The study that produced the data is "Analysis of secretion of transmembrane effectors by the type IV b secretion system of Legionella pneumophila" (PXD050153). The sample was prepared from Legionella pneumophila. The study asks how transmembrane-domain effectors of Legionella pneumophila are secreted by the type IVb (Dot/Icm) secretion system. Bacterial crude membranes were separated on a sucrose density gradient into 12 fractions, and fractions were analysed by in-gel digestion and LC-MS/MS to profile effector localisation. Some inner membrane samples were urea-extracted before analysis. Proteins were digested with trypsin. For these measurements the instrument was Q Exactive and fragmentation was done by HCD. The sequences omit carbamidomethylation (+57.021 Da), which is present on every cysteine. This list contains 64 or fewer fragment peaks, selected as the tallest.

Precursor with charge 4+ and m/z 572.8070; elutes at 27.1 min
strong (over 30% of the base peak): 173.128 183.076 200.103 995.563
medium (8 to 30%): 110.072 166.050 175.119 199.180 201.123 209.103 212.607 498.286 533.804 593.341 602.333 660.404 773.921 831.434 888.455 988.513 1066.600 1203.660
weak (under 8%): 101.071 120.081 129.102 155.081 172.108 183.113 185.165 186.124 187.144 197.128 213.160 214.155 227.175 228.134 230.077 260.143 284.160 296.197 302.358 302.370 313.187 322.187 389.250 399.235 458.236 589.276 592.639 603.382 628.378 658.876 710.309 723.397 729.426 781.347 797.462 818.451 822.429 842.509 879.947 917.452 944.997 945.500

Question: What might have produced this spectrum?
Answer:
1. AQISLNDTEIHAPTHGTILTR (0.99)

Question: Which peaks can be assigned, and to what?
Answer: 200.103 [b2], 173.128 [int(IS-CO)], 183.076 [b2-NH3], 995.563 [y9], 201.123 [int(IS)], 888.455 [y16++], 660.404 [y6], 1066.600 [y10], 602.333 [y11++], 110.072 [immonium H], 773.921 [y14++], 533.804 [y10++], 209.103 [int(HA)], 831.434 [y15++], 988.513 [y18++], 175.119 [y1], 1203.660 [y11], 498.286 [y9++], 199.180 [int(IL-CO)], 879.947 [y16-NH3++], 313.187 [b3], 723.397 [y13++], 658.876 [y12++], 228.134 [int(LN)], 399.235 [y7++], 603.382 [y5], 945.500 [y17++ 13C], 172.108 [a2], 592.639 [y16+++], 230.077 [int(ND)], 227.175 [int(IL)], 183.113 [int(IS-H2O)], 186.124 [y3-H2O++], 101.071 [immonium Q], 389.250 [y3], 797.462 [y7], 322.187 [int(IHA)], 944.997 [y17++], 822.429 [y15-H2O++]